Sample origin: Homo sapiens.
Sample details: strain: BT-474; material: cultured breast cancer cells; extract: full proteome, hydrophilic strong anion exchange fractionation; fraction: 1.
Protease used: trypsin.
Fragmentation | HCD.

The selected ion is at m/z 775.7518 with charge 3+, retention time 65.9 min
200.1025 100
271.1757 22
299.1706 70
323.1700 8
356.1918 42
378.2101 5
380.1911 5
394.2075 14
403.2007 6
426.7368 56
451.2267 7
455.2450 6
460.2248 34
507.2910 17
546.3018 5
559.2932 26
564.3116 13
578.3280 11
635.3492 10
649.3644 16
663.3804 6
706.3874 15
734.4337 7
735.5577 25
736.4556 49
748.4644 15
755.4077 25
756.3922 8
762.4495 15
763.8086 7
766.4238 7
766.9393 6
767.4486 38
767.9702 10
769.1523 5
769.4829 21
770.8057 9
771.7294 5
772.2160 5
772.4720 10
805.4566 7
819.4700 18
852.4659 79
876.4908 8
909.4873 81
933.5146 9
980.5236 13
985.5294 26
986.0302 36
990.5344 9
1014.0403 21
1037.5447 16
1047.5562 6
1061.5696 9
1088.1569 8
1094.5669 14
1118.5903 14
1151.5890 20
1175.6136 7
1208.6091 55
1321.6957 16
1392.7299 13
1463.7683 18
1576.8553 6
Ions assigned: 200.1025 -> b2, 271.1757 -> a3, 299.1706 -> b3, 323.1700 -> internal PGPA, 356.1918 -> b4, 378.2101 -> y9 2+, 394.2075 -> internal PGPAA, 403.2007 -> y5, 426.7368 -> y10 2+, 455.2450 -> y11 2+, 460.2248 -> y6, 507.2910 -> internal PGPAAI, 559.2932 -> y7, 755.4077 -> y9, 852.4659 -> y10, 909.4873 -> y11, 933.5146 -> b11, 980.5236 -> y12, 985.5294 -> y25 2+, 986.0302 -> y25 2+ iso1, 1014.0403 -> y26 2+, 1037.5447 -> y13, 1094.5669 -> y14, 1151.5890 -> y15, 1208.6091 -> y16, 1321.6957 -> y17, 1392.7299 -> y18, 1463.7683 -> y19, 1576.8553 -> y20
Likeliest peptide: [Carbamyl]-GVVGPGPAAIAALGGGGAGPPVVGGGGGR, probability 99%
Modifications: carbamylation on the N-terminus; Precursor mass error: -0.6 ppm; Share of listed intensity explained: 67%; Bond coverage: 18 of 28; Protein match: Oxysterol-binding protein 1 (OSBP, P22059); Position in protein: 8-36; Stretches of unproven order: G1-V2, P5-A9, P21-V22, G25-R29